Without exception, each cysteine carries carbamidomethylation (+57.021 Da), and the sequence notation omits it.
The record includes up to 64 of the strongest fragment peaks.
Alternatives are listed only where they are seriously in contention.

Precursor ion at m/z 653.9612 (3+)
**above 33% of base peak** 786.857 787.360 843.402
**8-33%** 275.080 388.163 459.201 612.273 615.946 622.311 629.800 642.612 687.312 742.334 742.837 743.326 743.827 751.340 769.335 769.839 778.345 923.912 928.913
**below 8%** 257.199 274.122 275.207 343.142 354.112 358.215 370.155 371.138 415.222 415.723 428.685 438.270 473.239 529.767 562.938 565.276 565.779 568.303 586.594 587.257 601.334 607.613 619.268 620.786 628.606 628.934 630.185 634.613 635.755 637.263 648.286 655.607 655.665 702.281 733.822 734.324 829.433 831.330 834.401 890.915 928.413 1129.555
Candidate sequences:
1. NCLAQDEANDDLYYKK - high
Formula: C83H126N22O31S | Calculated monoisotopic mass: 1958.8680 Da | Intensity explained: 71% | Cleavages seen: 12 of 15 | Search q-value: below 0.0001 | Observed mass: 1958.862 Da
What each peak is: [(274.122, "int. CL"), (275.080, "b2"), (275.207, "y2"), (370.155, "b3-H2O"), (371.138, "b3-NH3"), (388.163, "b3"), (415.222, "y6++"), (438.270, "y3"), (459.201, "b4"), (529.767, "y8++"), (565.276, "y9++"), (565.779, "y9++ iso1"), (587.257, "b5"), (601.334, "y4"), (615.946, "y15+++"), (620.786, "y10-H2O++"), (629.800, "y10++"), (648.286, "prec-NH3+++"), (687.312, "y11++"), (702.281, "b6"), (742.334, "y12-H2O++"), (742.837, "y12-NH3++"), (751.340, "y12++"), (778.345, "y13-NH3++"), (786.857, "y13++"), (787.360, "y13++ iso1"), (829.433, "y6"), (831.330, "b7"), (834.401, "y14-H2O++"), (843.402, "y14++"), (1129.555, "y9")]

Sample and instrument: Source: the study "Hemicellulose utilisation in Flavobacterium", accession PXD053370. Sample: Flavobacterium sp. F52. Recorded for this sample: material: whole cells; medium: minimal A medium with glucose. Digested with trypsin. Acquisition instrument: Orbitrap Fusion.